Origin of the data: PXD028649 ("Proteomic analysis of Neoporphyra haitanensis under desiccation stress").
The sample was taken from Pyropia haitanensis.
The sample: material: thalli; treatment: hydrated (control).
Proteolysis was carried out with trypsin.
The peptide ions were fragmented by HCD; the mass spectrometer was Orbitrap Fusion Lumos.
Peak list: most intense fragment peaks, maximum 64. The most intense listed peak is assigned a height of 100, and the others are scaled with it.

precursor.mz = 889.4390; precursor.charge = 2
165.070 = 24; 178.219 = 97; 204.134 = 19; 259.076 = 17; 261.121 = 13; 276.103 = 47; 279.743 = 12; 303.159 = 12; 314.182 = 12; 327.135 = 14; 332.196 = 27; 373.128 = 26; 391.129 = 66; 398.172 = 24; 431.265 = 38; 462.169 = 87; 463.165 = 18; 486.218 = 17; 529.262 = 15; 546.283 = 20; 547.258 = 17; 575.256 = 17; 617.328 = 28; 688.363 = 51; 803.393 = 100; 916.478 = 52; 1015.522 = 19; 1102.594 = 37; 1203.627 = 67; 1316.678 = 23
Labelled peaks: y2 = 204.13, y3 = 332.20, y4 = 431.27, y5 = 546.28, y6 = 617.33, y7 = 688.36, y8 = 803.39, y9 = 916.48, y11 = 1102.59, y12 = 1203.63, b2 = 276.10, b3 = 391.13, b4 = 462.17, b5 = 575.26, y3-H2O = 314.18, y5-NH3 = 529.26, b2-NH3 = 259.08, b4-CH4SO = 398.17, a5 = 547.26
Sequence: M[Oxidation]QDAITSVIN[Deamidated]AADVQGK, confident
Explained intensity: 73%; Bonds covered: 13 of 16; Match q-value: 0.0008